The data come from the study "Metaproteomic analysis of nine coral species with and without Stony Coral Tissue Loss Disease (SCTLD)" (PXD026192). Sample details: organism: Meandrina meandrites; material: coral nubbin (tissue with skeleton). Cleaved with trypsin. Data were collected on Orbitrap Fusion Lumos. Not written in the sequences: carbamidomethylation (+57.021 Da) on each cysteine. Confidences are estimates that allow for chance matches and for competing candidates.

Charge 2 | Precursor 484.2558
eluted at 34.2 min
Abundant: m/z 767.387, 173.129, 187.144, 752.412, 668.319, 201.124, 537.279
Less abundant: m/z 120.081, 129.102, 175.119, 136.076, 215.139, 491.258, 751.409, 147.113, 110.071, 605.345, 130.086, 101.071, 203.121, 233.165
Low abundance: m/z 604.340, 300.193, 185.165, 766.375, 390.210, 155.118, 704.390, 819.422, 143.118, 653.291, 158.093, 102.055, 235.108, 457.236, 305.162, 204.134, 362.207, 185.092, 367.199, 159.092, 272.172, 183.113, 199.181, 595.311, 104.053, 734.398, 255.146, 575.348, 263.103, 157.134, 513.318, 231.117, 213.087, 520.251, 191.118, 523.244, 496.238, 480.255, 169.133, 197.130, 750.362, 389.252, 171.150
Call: TVVMGASFR - almost certain, 99%
Modifications: none | Formula: C42H70N12O12S | Precursor mass error: +1.4 ppm | Explained intensity: 50% | Bond coverage: 5 of 8 | Residues whose order the peaks leave open: T1-V2, A6-F8
Peak identities:
104.053	immonium M
120.081	immonium F
158.093	y1-NH3
173.129	a2
175.119	y1
183.113	b2-H2O
201.124	b2
203.121	int(VM-CO)
231.117	int(VM)
235.108	int(SF)
300.193	b3
305.162	y2-NH3
480.255	y4
520.251	y5-NH3
537.279	y5
668.319	y6
750.362	y7-NH3
767.387	y7